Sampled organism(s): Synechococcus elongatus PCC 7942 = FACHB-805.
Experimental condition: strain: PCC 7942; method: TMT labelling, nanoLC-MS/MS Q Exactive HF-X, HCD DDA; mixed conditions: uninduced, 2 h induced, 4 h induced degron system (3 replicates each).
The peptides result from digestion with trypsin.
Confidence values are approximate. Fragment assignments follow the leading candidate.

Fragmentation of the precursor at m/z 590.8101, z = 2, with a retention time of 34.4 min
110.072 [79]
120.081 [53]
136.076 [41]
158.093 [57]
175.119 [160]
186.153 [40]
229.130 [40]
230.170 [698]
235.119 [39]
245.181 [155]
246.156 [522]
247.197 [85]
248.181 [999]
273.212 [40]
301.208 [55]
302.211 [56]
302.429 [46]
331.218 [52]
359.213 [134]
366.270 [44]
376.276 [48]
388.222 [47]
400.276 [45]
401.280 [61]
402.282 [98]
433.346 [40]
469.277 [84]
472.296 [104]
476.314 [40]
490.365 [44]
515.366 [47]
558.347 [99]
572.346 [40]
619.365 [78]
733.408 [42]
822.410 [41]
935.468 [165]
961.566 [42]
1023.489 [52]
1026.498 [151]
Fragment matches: 120.081 -> imm(F), 158.093 -> y1-NH3, 175.119 -> y1, 229.130 -> y2-NH3, 230.170 -> whole tag, 246.156 -> y2, 331.218 -> a1, 359.213 -> b1, 472.296 -> b2, 619.365 -> b3, 733.408 -> b4, 822.410 -> y7, 935.468 -> b6
Putative IDs:
1. [TMT6plex]-EIFNSDAR - very strong, 99%
Modifications: a TMT 6/10/11-plex tag on the N-terminus
Calculated mass: 1179.6087 Da
Precursor mass error: -2.6 ppm
Explained intensity: 45%
Bonds covered: 6 of 7
Protein's organism: Synechococcus elongatus
Stretches of unproven order: S5-D6